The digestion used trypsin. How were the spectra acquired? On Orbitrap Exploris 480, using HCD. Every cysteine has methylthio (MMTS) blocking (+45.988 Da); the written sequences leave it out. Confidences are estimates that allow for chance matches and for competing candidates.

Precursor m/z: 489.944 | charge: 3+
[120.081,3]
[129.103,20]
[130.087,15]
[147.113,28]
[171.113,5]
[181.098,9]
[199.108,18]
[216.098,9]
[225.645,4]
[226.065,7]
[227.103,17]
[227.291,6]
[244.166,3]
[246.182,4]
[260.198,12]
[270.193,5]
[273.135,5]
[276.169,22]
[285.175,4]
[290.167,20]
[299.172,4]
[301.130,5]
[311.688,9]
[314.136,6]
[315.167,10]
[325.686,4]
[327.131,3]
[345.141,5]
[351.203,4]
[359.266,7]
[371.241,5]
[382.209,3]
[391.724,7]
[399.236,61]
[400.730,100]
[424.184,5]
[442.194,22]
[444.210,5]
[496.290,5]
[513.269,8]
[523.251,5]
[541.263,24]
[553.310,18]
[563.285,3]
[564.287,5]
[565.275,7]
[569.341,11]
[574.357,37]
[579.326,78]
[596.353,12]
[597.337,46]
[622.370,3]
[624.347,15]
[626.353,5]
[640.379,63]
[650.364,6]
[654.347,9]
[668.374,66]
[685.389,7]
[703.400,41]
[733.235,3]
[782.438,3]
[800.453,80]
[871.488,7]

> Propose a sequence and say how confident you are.
RIEPTAPESQVLK
Probability correct: 99%

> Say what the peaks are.
147.11 → y1
260.20 → y2
359.27 → y3
244.17 → y4++
574.36 → y5
703.40 → y6
800.45 → y7
400.73 → y7++
871.49 → y8
270.19 → b2
399.24 → b3
496.29 → b4
597.34 → b5
299.17 → b5++
668.37 → b6
129.10 → y1-H2O
130.09 → y1-NH3
685.39 → y6-H2O
782.44 → y7-H2O
391.72 → y7-H2O++
382.21 → b3-NH3
579.33 → b5-H2O
290.17 → b5-H2O++
650.36 → b6-H2O
325.69 → b6-H2O++
371.24 → a3
569.34 → a5
640.38 → a6
171.11 → int. PT-CO
181.10 → int. PT-H2O
199.11 → int. PT
216.10 → int. SQ
227.10 → int. EP
314.14 → int. PES
315.17 → int. SQV
327.13 → int. ESQ-H2O
345.14 → int. ESQ
442.19 → int. PESQ
444.21 → int. ESQV
541.26 → int. PESQV
654.35 → int. PESQVL

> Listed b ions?
b2, b3, b4, b5 and b6.

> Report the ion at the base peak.
Ion y7++ is the peak at m/z 400.730: the last 7 residues (PESQVLK), charge 2+.

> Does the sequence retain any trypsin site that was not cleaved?
1, located after R1.

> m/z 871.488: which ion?
m/z 871.488 represents y8, namely the last 8 residues (APESQVLK), charge 1+.